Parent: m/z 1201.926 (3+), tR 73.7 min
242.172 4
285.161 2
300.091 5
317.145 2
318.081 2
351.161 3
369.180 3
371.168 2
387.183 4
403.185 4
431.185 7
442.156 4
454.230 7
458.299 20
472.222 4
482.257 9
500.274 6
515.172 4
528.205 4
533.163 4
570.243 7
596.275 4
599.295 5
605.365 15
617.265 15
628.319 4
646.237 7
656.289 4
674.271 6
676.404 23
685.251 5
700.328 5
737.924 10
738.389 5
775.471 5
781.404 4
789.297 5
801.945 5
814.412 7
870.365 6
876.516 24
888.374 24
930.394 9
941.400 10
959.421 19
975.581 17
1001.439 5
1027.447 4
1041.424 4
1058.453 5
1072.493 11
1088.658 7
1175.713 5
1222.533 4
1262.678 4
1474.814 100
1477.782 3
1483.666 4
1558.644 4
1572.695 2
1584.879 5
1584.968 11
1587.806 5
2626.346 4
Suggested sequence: DSDLWGDVAIDEC(+57.02)QLGNLQPDSSIVTVAFPTLK
Posterior probability: 99%
Calculated monoisotopic mass: 3602.7450 Da | Share of listed intensity explained: 66% | Neutral mass: 3602.756 Da
Explained peaks: [(458.299, "y4"), (605.365, "y5"), (676.404, "y6"), (775.471, "y7"), (876.516, "y8"), (975.581, "y9"), (1088.658, "y10"), (1175.713, "y11"), (1474.814, "y14"), (737.924, "y14 2+"), (801.945, "y15 2+"), (431.185, "b4"), (617.265, "b5"), (674.271, "b6"), (789.297, "b7"), (888.374, "b8"), (959.421, "b9"), (1072.493, "b10"), (1584.879, "y15-H2O"), (870.365, "b8-H2O"), (941.400, "b9-H2O"), (403.185, "a4"), (454.230, "internal LQPD"), (472.222, "internal DLWG"), (533.163, "internal DEC(+57.02)Q")]

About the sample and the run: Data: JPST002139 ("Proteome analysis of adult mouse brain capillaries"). Sample species: Mus musculus. Digestion: trypsin. Mass spectrometer: TripleTOF 5600.